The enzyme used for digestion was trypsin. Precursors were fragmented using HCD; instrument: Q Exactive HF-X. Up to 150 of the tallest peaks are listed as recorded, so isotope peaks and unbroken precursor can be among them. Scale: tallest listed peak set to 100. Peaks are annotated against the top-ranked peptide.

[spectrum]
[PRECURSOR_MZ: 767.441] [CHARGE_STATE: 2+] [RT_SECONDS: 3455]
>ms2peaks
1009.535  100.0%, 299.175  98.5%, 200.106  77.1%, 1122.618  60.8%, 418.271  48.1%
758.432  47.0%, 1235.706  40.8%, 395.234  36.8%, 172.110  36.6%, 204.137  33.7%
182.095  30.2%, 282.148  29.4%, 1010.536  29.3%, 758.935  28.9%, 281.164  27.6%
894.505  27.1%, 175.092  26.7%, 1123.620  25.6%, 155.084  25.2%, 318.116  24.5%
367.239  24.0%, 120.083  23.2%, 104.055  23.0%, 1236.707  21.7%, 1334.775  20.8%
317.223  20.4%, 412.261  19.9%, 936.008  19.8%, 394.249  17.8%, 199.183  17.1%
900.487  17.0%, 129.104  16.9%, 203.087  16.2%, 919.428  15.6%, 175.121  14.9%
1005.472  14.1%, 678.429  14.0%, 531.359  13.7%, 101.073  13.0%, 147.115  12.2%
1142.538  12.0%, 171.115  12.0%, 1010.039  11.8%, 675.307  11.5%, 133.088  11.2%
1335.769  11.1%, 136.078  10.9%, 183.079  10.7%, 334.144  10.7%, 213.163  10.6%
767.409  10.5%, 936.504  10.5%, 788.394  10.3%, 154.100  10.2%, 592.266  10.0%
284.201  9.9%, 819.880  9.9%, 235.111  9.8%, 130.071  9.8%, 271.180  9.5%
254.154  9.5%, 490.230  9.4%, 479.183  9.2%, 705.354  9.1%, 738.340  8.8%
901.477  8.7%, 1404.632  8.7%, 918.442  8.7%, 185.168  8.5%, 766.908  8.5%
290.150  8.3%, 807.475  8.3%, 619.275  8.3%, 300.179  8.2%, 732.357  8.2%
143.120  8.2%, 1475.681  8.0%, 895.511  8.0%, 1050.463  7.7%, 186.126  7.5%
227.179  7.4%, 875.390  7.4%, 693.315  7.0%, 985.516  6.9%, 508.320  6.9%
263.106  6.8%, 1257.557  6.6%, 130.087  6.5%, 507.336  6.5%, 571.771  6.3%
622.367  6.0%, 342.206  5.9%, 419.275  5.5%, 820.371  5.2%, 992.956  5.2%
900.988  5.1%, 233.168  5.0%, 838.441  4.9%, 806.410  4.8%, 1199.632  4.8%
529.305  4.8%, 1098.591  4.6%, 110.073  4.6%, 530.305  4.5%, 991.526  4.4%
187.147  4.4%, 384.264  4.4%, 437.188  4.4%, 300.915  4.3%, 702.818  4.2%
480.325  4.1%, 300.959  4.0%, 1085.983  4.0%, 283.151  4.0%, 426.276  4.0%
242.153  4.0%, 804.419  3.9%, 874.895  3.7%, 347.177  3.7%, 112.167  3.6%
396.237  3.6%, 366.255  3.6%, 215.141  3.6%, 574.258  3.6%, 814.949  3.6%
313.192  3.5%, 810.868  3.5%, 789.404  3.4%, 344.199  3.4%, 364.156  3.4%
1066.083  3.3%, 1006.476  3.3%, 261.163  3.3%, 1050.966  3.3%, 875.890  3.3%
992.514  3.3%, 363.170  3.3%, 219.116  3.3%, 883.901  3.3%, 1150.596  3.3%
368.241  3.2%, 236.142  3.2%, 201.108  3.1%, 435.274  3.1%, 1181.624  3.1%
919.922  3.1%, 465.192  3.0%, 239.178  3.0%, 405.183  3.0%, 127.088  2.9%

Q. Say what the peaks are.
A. 101.073 is a1, 120.083 is Imm-F, 129.104 is y1-H2O, 130.087 is y1-NH3, 143.120 is internal AV-CO, 147.115 is y1, 171.115 is internal AV, 172.110 is a2, 182.095 is b2-H2O, 183.079 is b2-NH3, 185.168 is internal VL-CO, 186.126 is y2-H2O, 187.147 is internal IT-CO, 199.183 is internal LI-CO, 200.106 is b2, 201.108 is b2 isotope, 204.137 is y2, 213.163 is internal VL, 215.141 is internal IT, 227.179 is internal LI, 233.168 is internal FI-CO, 261.163 is internal FI, 271.180 is a3, 281.164 is b3-H2O, 282.148 is b3-NH3, 283.151 is b3-NH3 isotope, 284.201 is internal AVL, 299.175 is b3, 300.179 is b3 isotope, 317.223 is y3, 342.206 is internal LID, 364.156 is internal SEF, 384.264 is a4, 394.249 is b4-H2O, 395.234 is b4-NH3, 396.237 is b4-NH3 isotope, 412.261 is b4, 418.271 is y4, 419.275 is y4 isotope, 479.183 is internal DSEF, 507.336 is b5-H2O, 508.320 is b5-NH3, 531.359 is y5, 622.367 is b6-H2O, 678.429 is y6, 758.432 is prec-H2O^2, 758.935 is prec-H2O^2 isotope, 807.475 is y7, 838.441 is b8-H2O, 894.505 is y8, 895.511 is y8 isotope, 985.516 is b9-H2O, 991.526 is y9-H2O, 992.514 is y9-NH3, 1009.535 is y9, 1010.536 is y9 isotope, 1098.591 is b10-H2O, 1122.618 is y10, 1123.620 is y10 isotope, 1235.706 is y11, 1236.707 is y11 isotope, 1334.775 is y12, 1335.769 is y12 isotope

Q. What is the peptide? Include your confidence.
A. QAVLIDSEFITLGK
Probability correct: 99%

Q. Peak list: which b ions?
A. b2, b3 and b4.